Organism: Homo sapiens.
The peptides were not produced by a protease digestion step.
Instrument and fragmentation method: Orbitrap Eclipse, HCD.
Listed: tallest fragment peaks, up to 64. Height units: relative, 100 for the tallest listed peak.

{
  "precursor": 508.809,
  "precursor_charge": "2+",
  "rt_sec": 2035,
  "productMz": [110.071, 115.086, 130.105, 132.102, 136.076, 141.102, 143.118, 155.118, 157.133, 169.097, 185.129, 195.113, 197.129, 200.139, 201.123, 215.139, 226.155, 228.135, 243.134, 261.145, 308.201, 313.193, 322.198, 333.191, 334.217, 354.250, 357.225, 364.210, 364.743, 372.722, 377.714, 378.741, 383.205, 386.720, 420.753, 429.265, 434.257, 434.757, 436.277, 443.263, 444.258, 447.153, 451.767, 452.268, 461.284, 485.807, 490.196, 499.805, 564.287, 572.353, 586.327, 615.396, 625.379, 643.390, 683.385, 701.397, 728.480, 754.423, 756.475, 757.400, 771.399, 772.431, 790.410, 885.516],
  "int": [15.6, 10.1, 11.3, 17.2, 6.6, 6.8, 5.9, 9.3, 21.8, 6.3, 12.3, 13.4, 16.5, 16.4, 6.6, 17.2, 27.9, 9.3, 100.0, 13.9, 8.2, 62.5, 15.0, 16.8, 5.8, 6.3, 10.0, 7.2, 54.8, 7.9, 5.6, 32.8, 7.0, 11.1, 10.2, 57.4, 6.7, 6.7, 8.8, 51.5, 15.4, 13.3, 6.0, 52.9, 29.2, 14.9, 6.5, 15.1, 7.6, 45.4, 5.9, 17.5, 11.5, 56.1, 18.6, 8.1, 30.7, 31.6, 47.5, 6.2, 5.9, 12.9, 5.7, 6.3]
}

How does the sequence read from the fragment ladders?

The 2+ precursor ion, m/z 508.809, has neutral mass 1015.603 Da.

b ions read from the N-terminal end; the starting point is a proton (1.007):
b ion 357.225: +356.218 = a gap, left open
b ion 444.258: +87.033 = S
b ion 572.353: +128.095 = K
b ion 643.390: +71.037 = A
b ion 756.475: +113.085 = L/I
b ion 885.516: +129.041 = E
Subtract the last b ion from the whole peptide (MH+, less water): 113.08 = L/I

Reading, N- to C-terminus: [gap 356.218]SKALEL (unresolved stretches are given as masses). Leu and Ile weigh the same, so both are written L.

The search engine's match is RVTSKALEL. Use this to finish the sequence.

356.218 = RVT (calculated 356.217)
The peptide's calculated mass is 1015.603 Da.

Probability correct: 99%
Labelled peaks:
132.102  y1
157.133  AL-CO internal
185.129  AL internal
200.139  KA internal
201.123  VT internal
243.134  y2-H2O
261.145  y2
313.193  b6-H2O^2
322.198  b6^2
357.225  b3
378.741  b7^2
434.257  b8-H2O^2
434.757  b8-H2O^2 isotope
443.263  b8^2
444.258  b4
499.805  precursor-H2O^2
572.353  b5
615.396  a6
625.379  b6-H2O
643.390  b6
728.480  a7
756.475  b7
885.516  b8